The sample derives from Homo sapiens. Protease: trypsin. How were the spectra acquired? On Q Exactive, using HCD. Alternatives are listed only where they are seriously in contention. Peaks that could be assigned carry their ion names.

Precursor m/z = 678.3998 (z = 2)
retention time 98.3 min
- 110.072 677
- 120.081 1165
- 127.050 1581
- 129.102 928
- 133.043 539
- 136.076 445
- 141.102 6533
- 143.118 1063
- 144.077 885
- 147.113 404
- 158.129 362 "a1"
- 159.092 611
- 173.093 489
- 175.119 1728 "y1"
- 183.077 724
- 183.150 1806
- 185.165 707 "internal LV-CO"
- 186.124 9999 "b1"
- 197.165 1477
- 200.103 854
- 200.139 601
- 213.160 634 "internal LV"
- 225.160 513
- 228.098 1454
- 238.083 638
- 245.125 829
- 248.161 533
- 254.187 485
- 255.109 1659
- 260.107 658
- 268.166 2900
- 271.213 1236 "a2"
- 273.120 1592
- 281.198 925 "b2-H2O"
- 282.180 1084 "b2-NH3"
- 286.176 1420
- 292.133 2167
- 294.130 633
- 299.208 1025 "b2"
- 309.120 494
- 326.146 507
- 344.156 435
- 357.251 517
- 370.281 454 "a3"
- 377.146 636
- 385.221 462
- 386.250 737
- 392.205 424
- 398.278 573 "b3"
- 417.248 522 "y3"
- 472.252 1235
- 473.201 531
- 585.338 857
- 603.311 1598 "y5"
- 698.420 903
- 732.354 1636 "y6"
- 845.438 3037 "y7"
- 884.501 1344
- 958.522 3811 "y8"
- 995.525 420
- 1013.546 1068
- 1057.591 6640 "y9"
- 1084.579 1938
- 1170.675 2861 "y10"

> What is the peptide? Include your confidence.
{"[+57.0215]-KLVILEGELER": 0.85}

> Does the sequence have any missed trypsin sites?
Yes; the enzyme missed 1, after K1.

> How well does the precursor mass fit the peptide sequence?
m/z calculated: 678.3983. Resulting error: +2.2 ppm.

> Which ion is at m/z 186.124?
m/z 186.124 represents b1, namely the first residue (K), charge 1+.

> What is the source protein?
Tropomyosin beta chain (TPM2, P07951), residues 168 to 178; the same sequence is also encoded elsewhere (other genes: 1).